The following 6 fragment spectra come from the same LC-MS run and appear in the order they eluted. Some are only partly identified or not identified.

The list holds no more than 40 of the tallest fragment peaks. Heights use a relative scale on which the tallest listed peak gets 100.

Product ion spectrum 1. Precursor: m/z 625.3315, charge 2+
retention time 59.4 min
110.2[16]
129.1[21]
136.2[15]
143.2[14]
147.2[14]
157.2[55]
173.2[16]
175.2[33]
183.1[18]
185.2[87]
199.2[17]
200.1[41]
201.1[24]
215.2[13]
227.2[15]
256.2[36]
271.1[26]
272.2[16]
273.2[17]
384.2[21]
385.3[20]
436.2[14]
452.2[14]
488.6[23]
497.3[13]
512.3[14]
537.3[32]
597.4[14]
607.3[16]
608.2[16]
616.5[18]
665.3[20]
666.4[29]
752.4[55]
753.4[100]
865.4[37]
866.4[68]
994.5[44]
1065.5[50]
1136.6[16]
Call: LAAQLSQ[+0.9840]TFNR (60%); LAAQ[+0.9840]LSQTFNR (35%)
The doubt is over which residue is modified.
Annotated peaks, taking the likeliest candidate: 175.2 y1, 436.2 y3, 537.3 y4, 666.4 y5, 753.4 y6, 866.4 y7, 994.5 y8, 1065.5 y9, 1136.6 y10, 185.2 b2, 256.2 b3, 384.2 b4, 497.3 b5, 271.1 y2-H2O, 157.2 a2, 616.5 precursor-H2O 2+

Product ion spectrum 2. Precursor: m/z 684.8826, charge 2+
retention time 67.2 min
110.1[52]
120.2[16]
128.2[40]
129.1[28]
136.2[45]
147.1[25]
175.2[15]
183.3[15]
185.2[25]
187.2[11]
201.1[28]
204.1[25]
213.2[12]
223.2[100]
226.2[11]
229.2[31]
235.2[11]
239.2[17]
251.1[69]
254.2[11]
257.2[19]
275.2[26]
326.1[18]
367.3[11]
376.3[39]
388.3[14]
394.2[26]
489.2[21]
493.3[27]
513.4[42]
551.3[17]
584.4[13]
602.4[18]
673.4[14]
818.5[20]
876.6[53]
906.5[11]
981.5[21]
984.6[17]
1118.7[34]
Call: HIE[+14.0157]VPVEYIAGK (90%)
Theoretical neutral mass: 1367.7449 Da | Precursor error: +4.2 ppm | Cleavages seen: 8 of 11
Annotated peaks: 147.1 y1, 204.1 y2, 275.2 y3, 388.3 y4, 551.3 y5, 876.6 y8, 1118.7 y10, 251.1 b2, 394.2 b3, 493.3 b4, 818.5 b7, 981.5 b8, 187.2 y2-NH3, 257.2 y3-H2O, 376.3 b3-H2O, 223.2 a2, 136.2 imm(Y)

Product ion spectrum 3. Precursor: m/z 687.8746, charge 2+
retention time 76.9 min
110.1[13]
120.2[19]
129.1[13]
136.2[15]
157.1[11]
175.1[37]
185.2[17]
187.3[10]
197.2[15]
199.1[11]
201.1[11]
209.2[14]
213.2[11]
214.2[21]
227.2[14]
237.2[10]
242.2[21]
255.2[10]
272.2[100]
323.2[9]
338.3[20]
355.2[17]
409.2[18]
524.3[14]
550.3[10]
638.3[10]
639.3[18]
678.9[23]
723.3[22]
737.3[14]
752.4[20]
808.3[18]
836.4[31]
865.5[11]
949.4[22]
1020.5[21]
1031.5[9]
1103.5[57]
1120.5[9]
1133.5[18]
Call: QLLAILNSM[+31.9898]SPR (85%); another sequence or form (15%)
Theoretical neutral mass: 1373.7337 Da | Precursor error: +0.7 ppm | Cleavages seen: 7 of 11 | Source protein: Uncharacterized protein (SPN3US_0022, G5DEB5)
Annotated peaks: 175.1 y1, 272.2 y2, 723.3 y6, 836.4 y7, 949.4 y8, 1020.5 y9, 1133.5 y10, 242.2 b2, 355.2 b3, 1103.5 b10, 157.1 y1-H2O, 255.2 y2-NH3, 338.3 b3-NH3, 409.2 b4-NH3, 214.2 a2, 678.9 precursor-H2O 2+

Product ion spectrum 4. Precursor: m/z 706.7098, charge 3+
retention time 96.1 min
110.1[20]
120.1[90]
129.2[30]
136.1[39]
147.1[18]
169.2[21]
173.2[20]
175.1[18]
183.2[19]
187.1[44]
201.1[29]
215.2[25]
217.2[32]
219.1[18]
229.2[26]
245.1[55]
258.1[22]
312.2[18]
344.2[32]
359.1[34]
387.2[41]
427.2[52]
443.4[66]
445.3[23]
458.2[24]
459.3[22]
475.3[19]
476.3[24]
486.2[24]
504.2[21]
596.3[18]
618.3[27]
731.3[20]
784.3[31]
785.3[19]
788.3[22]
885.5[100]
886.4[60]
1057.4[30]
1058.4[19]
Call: EGAFVPFVTLGDPGIE[+14.0157]QSLK (90%)
Theoretical neutral mass: 2117.1045 Da | Precursor error: +1.5 ppm | Cleavages seen: 10 of 19
Annotated peaks: 147.1 y1, 475.3 y4, 618.3 y5, 731.3 y6, 788.3 y7, 885.5 y8, 443.4 y8 2+, 1057.4 y10, 187.1 b2, 258.1 b3, 504.2 b5, 129.2 y1-H2O, 458.2 y4-NH3, 169.2 b2-H2O, 387.2 b4-H2O, 486.2 b5-H2O, 476.3 a5, 120.1 imm(F), 1058.4 y10 isotope

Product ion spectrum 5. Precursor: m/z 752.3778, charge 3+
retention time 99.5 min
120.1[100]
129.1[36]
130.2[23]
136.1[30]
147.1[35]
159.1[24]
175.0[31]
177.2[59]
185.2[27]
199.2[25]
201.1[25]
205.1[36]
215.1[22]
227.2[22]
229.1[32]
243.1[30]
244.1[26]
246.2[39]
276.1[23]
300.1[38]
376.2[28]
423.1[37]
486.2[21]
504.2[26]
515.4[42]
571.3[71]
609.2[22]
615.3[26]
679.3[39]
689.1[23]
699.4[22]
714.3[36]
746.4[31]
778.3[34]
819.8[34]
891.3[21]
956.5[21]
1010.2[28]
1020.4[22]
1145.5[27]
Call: GFLDAIFDC[+57.0215]AN[+0.9840]SLMKPVEVK (95%)
Theoretical neutral mass: 2254.1014 Da | Precursor error: +4.5 ppm | Cleavages seen: 11 of 19 | Source protein: Uncharacterized protein (SPN3US_0055, G5DEE8)
Annotated peaks: 147.1 y1, 246.2 y2, 571.3 y5, 699.4 y6, 1145.5 y10, 609.2 y11 2+, 689.1 y12 2+, 819.8 y14 2+, 205.1 b2, 504.2 b5, 891.3 b16 2+, 129.1 y1-H2O, 229.1 y2-NH3, 300.1 b3-H2O, 486.2 b5-H2O, 177.2 a2, 120.1 imm(F)

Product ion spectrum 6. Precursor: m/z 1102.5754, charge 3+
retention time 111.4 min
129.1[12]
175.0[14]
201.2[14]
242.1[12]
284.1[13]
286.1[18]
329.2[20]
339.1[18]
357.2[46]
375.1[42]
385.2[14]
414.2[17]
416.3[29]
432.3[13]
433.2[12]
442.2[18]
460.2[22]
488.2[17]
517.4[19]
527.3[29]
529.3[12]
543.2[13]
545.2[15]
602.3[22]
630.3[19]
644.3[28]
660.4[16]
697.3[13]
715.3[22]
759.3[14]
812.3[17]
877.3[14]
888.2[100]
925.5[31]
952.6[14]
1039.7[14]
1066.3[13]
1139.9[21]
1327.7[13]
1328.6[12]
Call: N[+0.9840]GSDLGVADVVFAGVEPPKLDANNPIIADLQR (90%)
Theoretical neutral mass: 3304.6939 Da | Precursor error: +3.2 ppm | Cleavages seen: 14 of 31 | Source protein: Putative virion structural protein 1 (SPN3US_0045, G5DED8)
Annotated peaks: 175.0 y1, 416.3 y3, 602.3 y5, 925.5 y8, 1039.7 y9, 888.2 y16 2+, 952.6 y17 2+, 1066.3 y20 2+, 1139.9 y21 2+, 375.1 b4, 488.2 b5, 545.2 b6, 644.3 b7, 715.3 b8, 286.1 y2-NH3, 242.1 b3-H2O, 357.2 b4-H2O, 527.3 b6-H2O, 812.3 b9-H2O, 460.2 a5

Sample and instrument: Organism of origin: Salmonella phage SPN3US. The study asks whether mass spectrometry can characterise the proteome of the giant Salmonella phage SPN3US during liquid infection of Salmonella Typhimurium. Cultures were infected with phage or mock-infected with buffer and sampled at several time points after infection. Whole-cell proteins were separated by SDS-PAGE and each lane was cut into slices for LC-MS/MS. Sample details: material: cells; medium: M9CA medium with glucose. Protein cleavage by trypsin. Instrument of acquisition: Orbitrap Fusion Lumos. The fragment scans are low resolution (about ±0.5 m/z).